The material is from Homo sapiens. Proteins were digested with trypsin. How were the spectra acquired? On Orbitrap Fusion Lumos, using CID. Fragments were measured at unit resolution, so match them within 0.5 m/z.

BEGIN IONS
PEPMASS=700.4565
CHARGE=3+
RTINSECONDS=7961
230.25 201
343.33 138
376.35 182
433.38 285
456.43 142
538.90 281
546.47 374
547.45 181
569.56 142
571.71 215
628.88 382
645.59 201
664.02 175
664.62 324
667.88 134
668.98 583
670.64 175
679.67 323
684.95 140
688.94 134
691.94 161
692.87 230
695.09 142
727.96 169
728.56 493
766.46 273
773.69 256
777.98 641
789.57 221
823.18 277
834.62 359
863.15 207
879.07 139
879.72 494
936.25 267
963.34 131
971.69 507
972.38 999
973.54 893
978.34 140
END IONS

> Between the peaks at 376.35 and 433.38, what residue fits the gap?
Taking the difference yields 57.03, in agreement with glycine (G), residue mass 57.02.

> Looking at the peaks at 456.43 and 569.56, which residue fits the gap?
The gap equals 113.13 and corresponds to leucine or isoleucine (L/I), which has a residue mass of 113.08.

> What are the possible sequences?
(+229.16)-ILLQSK(+229.16)NAGAVIGK(+229.16)
How sure: 0.99

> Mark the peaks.
376.35 -> y1, 433.38 -> y2, 546.47 -> y3, 645.59 -> y4, 773.69 -> y6, 879.07 -> y13++, 343.33 -> b1, 456.43 -> b2, 569.56 -> b3, 571.71 -> b6++, 628.88 -> b7++, 664.02 -> b8++, 727.96 -> b10++, 777.98 -> b11++, 766.46 -> y11++ or b5-H2O, 547.45 -> y3 isotope

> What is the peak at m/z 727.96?
That's b10++ at m/z 727.96, in other words the first 10 residues (ILLQSKNAGA), charge 2+.

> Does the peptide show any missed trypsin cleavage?
1 left uncut: after K6.

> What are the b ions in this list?
b1, b2, b3, b6, b7, b8, b10 and b11.